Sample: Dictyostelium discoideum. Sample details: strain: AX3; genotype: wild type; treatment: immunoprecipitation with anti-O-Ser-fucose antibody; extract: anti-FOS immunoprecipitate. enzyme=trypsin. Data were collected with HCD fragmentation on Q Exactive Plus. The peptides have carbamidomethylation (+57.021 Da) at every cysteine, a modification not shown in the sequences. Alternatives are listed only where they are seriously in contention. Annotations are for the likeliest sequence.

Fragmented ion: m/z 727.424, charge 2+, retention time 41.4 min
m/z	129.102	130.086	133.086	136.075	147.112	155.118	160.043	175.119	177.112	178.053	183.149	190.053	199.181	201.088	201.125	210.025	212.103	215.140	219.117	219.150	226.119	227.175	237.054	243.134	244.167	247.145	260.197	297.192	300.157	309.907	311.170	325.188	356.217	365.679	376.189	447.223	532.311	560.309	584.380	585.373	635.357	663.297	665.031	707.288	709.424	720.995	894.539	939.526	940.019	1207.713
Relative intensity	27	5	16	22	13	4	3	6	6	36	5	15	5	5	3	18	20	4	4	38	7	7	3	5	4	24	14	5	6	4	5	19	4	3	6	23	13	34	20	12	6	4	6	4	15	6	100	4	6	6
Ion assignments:
147.11: y1
260.20: y2
584.38: y6
894.54: y9
1207.71: y12
247.15: b2
376.19: b3
447.22: b4
560.31: b5
129.10: y1-H2O
130.09: y1-NH3
219.15: a2
532.31: a5
201.09: internal-EA
212.10: internal-PN
226.12: internal-PAG
300.16: internal-VEA
311.17: internal-PNV
325.19: internal-LPN
Possible peptides:
1. FVEALPNVPAGVIK (confidence 99%)
Matched intensity: 61% | Protein: Large ribosomal subunit protein uL30m (DDB_G0290147, Q54GH8) | Location: 42-55 | Taxon: Dictyostelium discoideum | Residues the ladder does not order: F1-V2, P6-V8, P9-V12